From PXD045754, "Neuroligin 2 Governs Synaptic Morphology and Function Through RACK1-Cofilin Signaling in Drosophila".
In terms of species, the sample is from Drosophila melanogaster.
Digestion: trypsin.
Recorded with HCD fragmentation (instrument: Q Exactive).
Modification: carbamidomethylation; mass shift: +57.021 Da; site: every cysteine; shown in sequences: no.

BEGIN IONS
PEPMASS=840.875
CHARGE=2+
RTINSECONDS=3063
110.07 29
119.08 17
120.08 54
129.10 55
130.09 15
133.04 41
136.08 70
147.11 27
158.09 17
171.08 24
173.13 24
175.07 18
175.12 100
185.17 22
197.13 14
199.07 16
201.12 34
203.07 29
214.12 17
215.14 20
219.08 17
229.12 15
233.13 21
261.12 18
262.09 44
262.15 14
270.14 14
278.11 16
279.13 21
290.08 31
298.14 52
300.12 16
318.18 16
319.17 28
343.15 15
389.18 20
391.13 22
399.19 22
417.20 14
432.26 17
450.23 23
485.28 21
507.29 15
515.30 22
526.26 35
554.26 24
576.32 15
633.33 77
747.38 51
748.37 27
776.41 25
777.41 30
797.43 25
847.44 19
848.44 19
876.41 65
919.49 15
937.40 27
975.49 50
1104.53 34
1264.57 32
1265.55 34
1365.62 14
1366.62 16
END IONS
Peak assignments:
y1	175.12
y2	262.15
y3	319.17
y4	432.26
y6	576.32
y7	633.33
y8	747.38
y9	876.41
y10	975.49
y11	1104.53
y12	1264.57
y13	1365.62
b2	203.07
b4	417.20
y1-NH3	158.09
b3-H2O	298.14
b4-H2O	399.19
a2	175.07
int(TCE)	391.13
immonium C(cam)	133.04
y13 iso1	1366.62
Candidates, best first:
* DSLTCEVENGGSLGSR (prob. 99%)
Intensity explained: 41%; Backbone bonds with an ion: 13 of 15; Observed mass: 1679.735 Da; Stretches of unproven order: D1-S2, G11-S12